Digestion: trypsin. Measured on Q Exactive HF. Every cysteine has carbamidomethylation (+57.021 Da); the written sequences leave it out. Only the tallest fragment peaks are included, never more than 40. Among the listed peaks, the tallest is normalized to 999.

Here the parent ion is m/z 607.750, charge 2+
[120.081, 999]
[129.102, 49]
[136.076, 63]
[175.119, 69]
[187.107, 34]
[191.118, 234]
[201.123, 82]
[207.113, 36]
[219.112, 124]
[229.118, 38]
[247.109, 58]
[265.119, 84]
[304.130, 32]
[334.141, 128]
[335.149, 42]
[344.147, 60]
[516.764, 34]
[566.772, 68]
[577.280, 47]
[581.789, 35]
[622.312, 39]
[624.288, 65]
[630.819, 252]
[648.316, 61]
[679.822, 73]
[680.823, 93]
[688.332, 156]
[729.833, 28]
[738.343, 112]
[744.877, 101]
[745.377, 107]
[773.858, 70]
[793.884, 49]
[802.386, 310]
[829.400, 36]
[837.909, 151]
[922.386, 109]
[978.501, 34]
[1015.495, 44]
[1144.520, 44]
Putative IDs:
* EYGGCAEICR: 0.90
Modifications: only the fixed ones | Calculated mass: 1213.4856 Da | Backbone bonds with an ion: 5 of 9 | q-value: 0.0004 | Measured neutral mass: 1213.485 Da | Residues the ladder does not order: E1-Y2, G3-C5, E7-I8
Assignments: y1 +R = 175.119, y2 +C = 335.149, y4 +EI = 577.280, y5 +A = 648.316, y8 +GGC = 922.386, a2 = 265.119, Imm-Y = 136.076